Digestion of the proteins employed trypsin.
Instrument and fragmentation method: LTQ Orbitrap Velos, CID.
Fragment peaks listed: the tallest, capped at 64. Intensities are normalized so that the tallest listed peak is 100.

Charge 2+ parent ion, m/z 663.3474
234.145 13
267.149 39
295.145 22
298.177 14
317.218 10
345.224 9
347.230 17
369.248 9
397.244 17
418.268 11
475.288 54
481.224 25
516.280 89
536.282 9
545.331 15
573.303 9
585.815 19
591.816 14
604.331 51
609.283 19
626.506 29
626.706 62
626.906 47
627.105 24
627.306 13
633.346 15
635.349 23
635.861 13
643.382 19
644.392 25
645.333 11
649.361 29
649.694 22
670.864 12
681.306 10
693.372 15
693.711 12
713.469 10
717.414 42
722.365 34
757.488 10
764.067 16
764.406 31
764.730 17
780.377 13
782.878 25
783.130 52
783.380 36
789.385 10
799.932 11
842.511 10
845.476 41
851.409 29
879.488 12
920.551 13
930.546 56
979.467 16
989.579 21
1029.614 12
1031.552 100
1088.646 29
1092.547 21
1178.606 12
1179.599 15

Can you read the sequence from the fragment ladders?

The 2+ precursor at m/z 663.3474 corresponds to a neutral mass of 1324.680 Da.

y-ion series, C-terminus onward, starting at 19.018 (water plus a proton):
y2 234.145: +215.127 = a gap that fits K + S (order open)
y3 347.230: +113.085 = L/I
y4 418.268: +71.038 = A
y5 475.288: +57.020 = G
y6 604.331: +129.043 = E
y7 717.414: +113.083 = L/I
y8 845.476: +128.062 = Q
y9 1031.552: +186.076 = W
From the last y ion to the whole peptide (MH+): 294.14 = a mass that would fit F + F

Take a proton (1.007) as the start and read the b series from the N-terminus:
b2 295.145: +294.138 = a mass that would fit F + F
b3 481.224: +186.079 = W
b4 609.283: +128.059 = Q
b5 722.365: +113.082 = L/I
b6 851.409: +129.044 = E
b? 979.467: +128.058 = a gap that fits Q, or A + G (order open)
b? 1092.547: +113.080 = L/I
The last b ion falls 215.13 short of MH+ minus water, which corresponds to a gap that fits K + S (order open)

These steps get as far as [gap 294.138]WQLEGAL[gap 215.127], leaving the gaps open. Leu and Ile weigh the same, so both are written L.

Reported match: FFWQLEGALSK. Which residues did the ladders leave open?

- FF: calculated 294.137, observed 294.138
- SK: calculated 215.127, observed 215.127
Calculated mass 1324.682 Da; observed 1324.680 Da.

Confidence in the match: 99%
Marked peaks: 234.15 y2; 267.15 a2; 295.15 b2; 347.23 y3; 418.27 y4; 475.29 y5; 481.22 b3; 516.28 y9++; 604.33 y6; 609.28 b4; 717.41 y7; 722.37 b5; 845.48 y8; 851.41 b6; 979.47 b8; 1031.55 y9; 1092.55 b9